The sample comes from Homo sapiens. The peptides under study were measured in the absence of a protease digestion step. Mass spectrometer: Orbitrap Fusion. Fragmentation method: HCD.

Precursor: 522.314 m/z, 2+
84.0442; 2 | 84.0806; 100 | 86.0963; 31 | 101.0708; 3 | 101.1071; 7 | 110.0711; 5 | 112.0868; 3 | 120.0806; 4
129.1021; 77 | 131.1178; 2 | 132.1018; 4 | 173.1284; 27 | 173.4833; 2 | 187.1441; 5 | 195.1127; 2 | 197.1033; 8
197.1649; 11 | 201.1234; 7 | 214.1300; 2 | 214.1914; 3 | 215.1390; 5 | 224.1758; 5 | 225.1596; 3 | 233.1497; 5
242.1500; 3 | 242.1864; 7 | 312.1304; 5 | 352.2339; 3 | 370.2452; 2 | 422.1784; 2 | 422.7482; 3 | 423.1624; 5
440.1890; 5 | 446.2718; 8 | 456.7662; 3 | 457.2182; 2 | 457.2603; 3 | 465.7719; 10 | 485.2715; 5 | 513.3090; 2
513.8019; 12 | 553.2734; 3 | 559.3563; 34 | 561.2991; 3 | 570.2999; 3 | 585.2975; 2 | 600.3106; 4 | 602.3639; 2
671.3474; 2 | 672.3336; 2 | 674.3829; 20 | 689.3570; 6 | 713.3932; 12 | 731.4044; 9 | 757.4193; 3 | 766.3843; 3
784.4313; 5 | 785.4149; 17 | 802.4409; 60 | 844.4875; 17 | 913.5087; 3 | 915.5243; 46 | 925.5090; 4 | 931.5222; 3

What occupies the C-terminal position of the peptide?
Leucine or isoleucine, symbol L/I.

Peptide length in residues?
Residues: 9.

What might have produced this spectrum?
KLQDGRITI, 0.99

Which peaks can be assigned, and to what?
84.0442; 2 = immonium Q-NH3 | 84.0806; 100 = immonium K-NH3 | 86.0963; 31 = immonium L/I | 101.0708; 3 = immonium Q | 101.1071; 7 = a_1 | 110.0711; 5 = unknown | 112.0868; 3 = immonium R-NH3 | 120.0806; 4 = unknown
129.1021; 77 = unknown | 131.1178; 2 = unknown | 132.1018; 4 = y_1 | 173.1284; 27 = unknown | 173.4833; 2 = unknown | 187.1441; 5 = unknown | 195.1127; 2 = unknown | 197.1033; 8 = unknown
197.1649; 11 = unknown | 201.1234; 7 = unknown | 214.1300; 2 = GR internal | 214.1914; 3 = a_2 | 215.1390; 5 = y_2-H2O | 224.1758; 5 = b_2-H2O | 225.1596; 3 = b_2-NH3 | 233.1497; 5 = y_2
242.1500; 3 = LQ internal | 242.1864; 7 = b_2 | 312.1304; 5 = unknown | 352.2339; 3 = b_3-H2O | 370.2452; 2 = b_3 | 422.1784; 2 = unknown | 422.7482; 3 = unknown | 423.1624; 5 = unknown
440.1890; 5 = unknown | 446.2718; 8 = unknown | 456.7662; 3 = b_8 2+ | 457.2182; 2 = QDGR internal | 457.2603; 3 = unknown | 465.7719; 10 = unknown | 485.2715; 5 = b_4 | 513.3090; 2 = precursor-H2O 2+
513.8019; 12 = precursor-NH3 2+ | 553.2734; 3 = unknown | 559.3563; 34 = y_5 | 561.2991; 3 = unknown | 570.2999; 3 = unknown | 585.2975; 2 = unknown | 600.3106; 4 = unknown | 602.3639; 2 = unknown
671.3474; 2 = unknown | 672.3336; 2 = unknown | 674.3829; 20 = y_6 | 689.3570; 6 = unknown | 713.3932; 12 = unknown | 731.4044; 9 = unknown | 757.4193; 3 = unknown | 766.3843; 3 = unknown
784.4313; 5 = y_7-H2O | 785.4149; 17 = y_7-NH3 | 802.4409; 60 = y_7 | 844.4875; 17 = unknown | 913.5087; 3 = unknown | 915.5243; 46 = y_8 | 925.5090; 4 = unknown | 931.5222; 3 = unknown

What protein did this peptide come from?
Outer kinetochore KNL1 complex subunit KNL1 (KNL1, Q8NG31), residues 1888 to 1896.